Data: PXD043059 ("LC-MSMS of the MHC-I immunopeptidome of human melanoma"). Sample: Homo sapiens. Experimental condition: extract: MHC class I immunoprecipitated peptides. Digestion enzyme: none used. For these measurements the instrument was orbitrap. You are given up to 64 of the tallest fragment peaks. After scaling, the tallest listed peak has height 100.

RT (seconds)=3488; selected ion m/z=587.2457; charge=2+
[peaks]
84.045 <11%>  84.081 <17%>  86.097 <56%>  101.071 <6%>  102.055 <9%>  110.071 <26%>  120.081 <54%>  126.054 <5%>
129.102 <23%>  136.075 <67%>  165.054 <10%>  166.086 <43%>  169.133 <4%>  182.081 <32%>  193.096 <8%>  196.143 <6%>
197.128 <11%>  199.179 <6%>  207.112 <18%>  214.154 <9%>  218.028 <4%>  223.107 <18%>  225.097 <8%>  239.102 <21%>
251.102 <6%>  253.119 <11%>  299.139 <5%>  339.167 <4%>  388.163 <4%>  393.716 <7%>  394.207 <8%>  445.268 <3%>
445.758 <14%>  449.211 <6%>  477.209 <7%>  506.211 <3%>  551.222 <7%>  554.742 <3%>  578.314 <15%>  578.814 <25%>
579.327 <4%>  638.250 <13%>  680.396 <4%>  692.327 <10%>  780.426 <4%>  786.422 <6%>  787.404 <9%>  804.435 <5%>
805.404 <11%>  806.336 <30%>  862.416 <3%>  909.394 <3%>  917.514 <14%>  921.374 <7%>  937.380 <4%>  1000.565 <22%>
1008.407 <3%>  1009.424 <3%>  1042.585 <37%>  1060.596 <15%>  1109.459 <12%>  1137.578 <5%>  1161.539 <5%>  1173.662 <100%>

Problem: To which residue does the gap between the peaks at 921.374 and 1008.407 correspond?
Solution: They sit 87.033 apart, and that matches serine (S) (residue mass 87.032).

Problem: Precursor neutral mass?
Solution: The m/z less the proton mass (1.00728), all multiplied by 2, is 1172.477 Da.

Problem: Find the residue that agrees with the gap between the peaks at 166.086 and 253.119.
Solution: gap=87.033; residue=serine (S); residue mass=87.032

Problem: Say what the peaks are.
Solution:
* 110.071 = imm(H)
* 120.081 = imm(F)
* 136.075 = imm(Y)
* 166.086 = y1
* 223.107 = a2
* 251.102 = b2
* 253.119 = y2
* 388.163 = int YHS
* 551.222 = b4
* 638.250 = b5
* 806.336 = b7
* 921.374 = b8
* 1008.407 = b9

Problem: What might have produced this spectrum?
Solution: SYYHSPADSF - confident

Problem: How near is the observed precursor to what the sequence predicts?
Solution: Using the theoretical m/z of 587.2460, one obtains an error of -0.5 ppm.